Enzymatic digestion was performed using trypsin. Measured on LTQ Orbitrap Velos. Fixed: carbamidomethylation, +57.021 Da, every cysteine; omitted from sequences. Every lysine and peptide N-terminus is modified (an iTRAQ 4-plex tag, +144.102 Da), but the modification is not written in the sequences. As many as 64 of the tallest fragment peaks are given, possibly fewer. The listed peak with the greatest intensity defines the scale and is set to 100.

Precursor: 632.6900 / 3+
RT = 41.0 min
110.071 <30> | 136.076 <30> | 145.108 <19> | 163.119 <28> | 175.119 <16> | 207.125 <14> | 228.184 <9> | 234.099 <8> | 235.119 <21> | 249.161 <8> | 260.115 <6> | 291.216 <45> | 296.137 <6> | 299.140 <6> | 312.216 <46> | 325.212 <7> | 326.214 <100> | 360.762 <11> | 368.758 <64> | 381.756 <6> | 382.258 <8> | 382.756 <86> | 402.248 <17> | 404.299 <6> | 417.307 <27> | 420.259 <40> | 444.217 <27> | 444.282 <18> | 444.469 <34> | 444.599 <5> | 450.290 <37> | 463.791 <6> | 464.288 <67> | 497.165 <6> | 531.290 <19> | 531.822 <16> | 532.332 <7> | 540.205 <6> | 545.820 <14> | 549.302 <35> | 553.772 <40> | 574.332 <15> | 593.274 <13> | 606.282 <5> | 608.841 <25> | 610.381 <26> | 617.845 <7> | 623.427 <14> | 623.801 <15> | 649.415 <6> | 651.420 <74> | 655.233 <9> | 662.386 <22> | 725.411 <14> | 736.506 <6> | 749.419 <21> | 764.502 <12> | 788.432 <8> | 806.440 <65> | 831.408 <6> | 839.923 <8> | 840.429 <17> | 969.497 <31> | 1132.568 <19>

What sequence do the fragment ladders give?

The precursor at m/z 632.6900, charge 3+, has a neutral mass of 1895.048 Da.

Series: y; read from: C-terminus; start: water plus a proton (19.018):
y1 291.216: +272.198 = K(+144.10)
y2 420.259: +129.043 = E
y3 549.302: +129.043 = E
y4 662.386: +113.084 = L/I
y5 749.419: +87.033 = S
y6 806.440: +57.021 = G
y7 969.497: +163.057 = Y
y8 1132.568: +163.071 = Y
MH+ minus the last y ion: 763.49 = unidentified residues

The b series goes from the N-terminus, and its starting value is a proton (1.007):
b1 417.307: +416.300 = K(+144.10) with the terminal +144.10
b3 651.420: +234.113 = a gap, perhaps A + Y, or F + S, or H + P
b4 764.502: +113.082 = L/I

The steps fix K{234.113}LYYGSLEEK, where a mass stands for residues that they leave open. Mass does not tell L from I, so L stands for either.

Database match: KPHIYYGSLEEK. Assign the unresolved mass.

234.113 = PH (calculated 234.112)
The peptide's calculated mass is 1895.052 Da.

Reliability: 0.99
Ions assigned: 110.071 imm H, 136.076 imm Y, 145.108 whole tag, 207.125 internal PH-CO, 235.119 internal PH, 291.216 y1, 326.214 b3 2+, 382.756 b4 2+, 402.248 y2-H2O, 417.307 b1, 420.259 y2, 464.288 b5 2+, 531.290 y3-H2O, 545.820 b6 2+, 549.302 y3, 574.332 b7 2+, 608.841 b8-H2O 2+, 617.845 b8 2+, 623.427 a3, 651.420 b3, 662.386 y4, 736.506 a4, 749.419 y5, 764.502 b4, 788.432 y6-H2O, 806.440 y6, 969.497 y7, 1132.568 y8